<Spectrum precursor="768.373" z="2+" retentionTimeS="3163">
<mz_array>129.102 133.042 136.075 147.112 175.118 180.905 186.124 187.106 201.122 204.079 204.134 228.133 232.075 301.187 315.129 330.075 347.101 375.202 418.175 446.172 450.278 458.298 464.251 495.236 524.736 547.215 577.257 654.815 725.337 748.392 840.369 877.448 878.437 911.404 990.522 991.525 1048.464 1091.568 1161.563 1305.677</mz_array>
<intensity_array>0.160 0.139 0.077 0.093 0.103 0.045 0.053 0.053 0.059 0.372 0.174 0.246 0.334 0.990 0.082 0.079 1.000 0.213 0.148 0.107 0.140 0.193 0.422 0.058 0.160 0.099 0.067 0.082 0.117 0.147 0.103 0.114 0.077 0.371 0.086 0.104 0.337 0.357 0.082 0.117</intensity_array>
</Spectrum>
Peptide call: INFLHADC[Carbamidomethyl]DKFR
Conf.: very strong
Runners-up: none close
Modified residues: carbamidomethylation on C8 | Matched intensity: 40% | Backbone bonds with an ion: 8 of 11 | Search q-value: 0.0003 | From protein: Endoplasmic reticulum resident protein 44 (ERP44, Q9BS26) | Location: 294-305 | Measured neutral mass: 1534.731 Da | Specificity: one end was not made by the enzyme
Assigned peaks: 175.118 is y_1 +R | 450.278 is y_3 +KF | 725.337 is y_5 +C[Carbamidomethyl]D | 840.369 is y_6 +D | 911.404 is y_7 +A | 1048.464 is y_8 +H | 524.736 is y_8^2 | 1161.563 is y_9 +L | 654.815 is y_10^2 +F | 228.133 is b_2 +IN | 375.202 is b_3 +F | 347.101 is internal ADC[Carbamidomethyl] | 133.042 is Imm-C(cam)

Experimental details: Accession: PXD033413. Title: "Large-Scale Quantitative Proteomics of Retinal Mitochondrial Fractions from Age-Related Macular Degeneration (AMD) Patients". organism=Homo sapiens. Sample conditions: material: retinal pigment epithelium, organelle-enriched fraction; clinical group: early AMD (Minnesota Grading System stage 2). Protein digestion was performed with trypsin. Source instrument: Orbitrap Fusion Lumos.